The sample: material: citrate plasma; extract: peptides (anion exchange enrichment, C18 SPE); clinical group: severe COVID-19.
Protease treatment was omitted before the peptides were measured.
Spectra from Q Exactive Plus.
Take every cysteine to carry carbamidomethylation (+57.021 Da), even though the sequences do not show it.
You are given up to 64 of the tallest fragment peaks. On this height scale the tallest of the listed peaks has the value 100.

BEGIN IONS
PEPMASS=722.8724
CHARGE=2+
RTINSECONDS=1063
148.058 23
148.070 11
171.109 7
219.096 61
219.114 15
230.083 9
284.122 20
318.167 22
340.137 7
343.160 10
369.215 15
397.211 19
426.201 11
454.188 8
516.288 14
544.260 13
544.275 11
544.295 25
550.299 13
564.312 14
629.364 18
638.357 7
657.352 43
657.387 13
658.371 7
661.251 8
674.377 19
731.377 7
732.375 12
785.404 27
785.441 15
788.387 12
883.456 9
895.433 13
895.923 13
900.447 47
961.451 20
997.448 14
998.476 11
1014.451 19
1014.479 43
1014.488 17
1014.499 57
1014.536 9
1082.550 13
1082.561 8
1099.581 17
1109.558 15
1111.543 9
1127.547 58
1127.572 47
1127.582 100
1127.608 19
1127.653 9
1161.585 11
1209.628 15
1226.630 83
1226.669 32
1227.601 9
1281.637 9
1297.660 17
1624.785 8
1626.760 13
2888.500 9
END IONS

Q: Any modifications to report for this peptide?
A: The answer is no.

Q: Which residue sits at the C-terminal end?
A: Glutamate (E)

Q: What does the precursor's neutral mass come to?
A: Neutral mass: 1443.730 Da; formula: (m/z − 1.00728) × 2.

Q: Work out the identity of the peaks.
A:
- 148.058: y1 +E
- 219.096: y2 +A
- 318.167: y3 +V
- 788.387: y7
- 1161.585: y10 +LFL
- 284.122: b3 +PEG
- 397.211: b4 +L
- 544.275: b5 +F
- 657.352: b6 +L
- 785.404: b7 +Q
- 900.447: b8 +D
- 1014.488: b9 +N
- 1127.572: b10 +I
- 1226.630: b11 +V
- 1297.660: b12 +A
- 883.456: y8-H2O
- 997.448: b9-NH3
- 1109.558: b10-H2O
- 1209.628: b11-NH3
- 369.215: a4
- 629.364: a6
- 1099.581: a10
- 343.160: DNI internal

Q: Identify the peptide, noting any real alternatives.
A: PEGLFLQDNIVAE 99%

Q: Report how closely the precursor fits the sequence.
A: Theoretical m/z = 722.8696, thus error = +3.9 ppm.

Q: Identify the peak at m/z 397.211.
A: You are looking at b4 at m/z 397.211, which corresponds to the first 4 residues (PEGL), charge 1+.

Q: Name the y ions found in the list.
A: y1, y2, y3, y7 and y10.

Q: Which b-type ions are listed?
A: b3, b4, b5, b6, b7, b8, b9, b10, b11 and b12.